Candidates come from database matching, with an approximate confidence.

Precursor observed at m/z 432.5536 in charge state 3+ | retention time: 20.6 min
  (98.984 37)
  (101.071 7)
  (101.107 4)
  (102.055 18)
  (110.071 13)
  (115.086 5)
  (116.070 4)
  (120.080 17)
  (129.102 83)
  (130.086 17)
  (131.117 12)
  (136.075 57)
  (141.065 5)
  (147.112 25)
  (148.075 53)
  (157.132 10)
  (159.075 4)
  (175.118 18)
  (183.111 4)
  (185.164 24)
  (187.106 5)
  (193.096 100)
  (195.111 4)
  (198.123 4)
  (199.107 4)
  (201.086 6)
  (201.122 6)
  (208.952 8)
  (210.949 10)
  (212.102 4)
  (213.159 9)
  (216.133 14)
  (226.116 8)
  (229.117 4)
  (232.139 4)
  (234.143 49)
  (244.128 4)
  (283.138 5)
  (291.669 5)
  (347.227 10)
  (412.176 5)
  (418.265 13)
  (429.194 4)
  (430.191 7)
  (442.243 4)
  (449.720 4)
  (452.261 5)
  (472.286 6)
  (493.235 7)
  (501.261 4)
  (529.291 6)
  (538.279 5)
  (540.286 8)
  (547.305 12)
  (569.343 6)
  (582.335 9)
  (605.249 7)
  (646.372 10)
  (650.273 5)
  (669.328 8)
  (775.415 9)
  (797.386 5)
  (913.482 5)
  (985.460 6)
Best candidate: (+57.02)-YGDKEVEAISK
Chance of being right: 0.65
Competing matches: YGD(+57.02)KEVEAISK (prob. 0.10)
Observed mass: 1294.639 Da
Ion assignments (top candidate):
ion	m/z
imm(K)	101.11
imm(E)	102.06
y1-18	129.10
y1-17	130.09
imm(Y)	136.08
y1	147.11
a1	193.10
internal-EA	201.09
y4-17^2+	201.12
y2-18	216.13
internal-EV	229.12
y2	234.14
internal-DK	244.13
y3	347.23
y4	418.27
internal-EVEA	429.19
internal-GDKE	430.19
y8^2+	452.26
y9-17^2+	501.26
y5-18	529.29
y10^2+	538.28
y5	547.31
y6	646.37
b5	650.27
y7	775.42

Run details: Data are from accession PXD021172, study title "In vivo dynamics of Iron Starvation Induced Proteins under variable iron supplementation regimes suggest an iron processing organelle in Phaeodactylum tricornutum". The sample is from Phaeodactylum tricornutum. Experimental condition: material: cells. Proteolysis was carried out with trypsin. Spectra from Q Exactive Plus.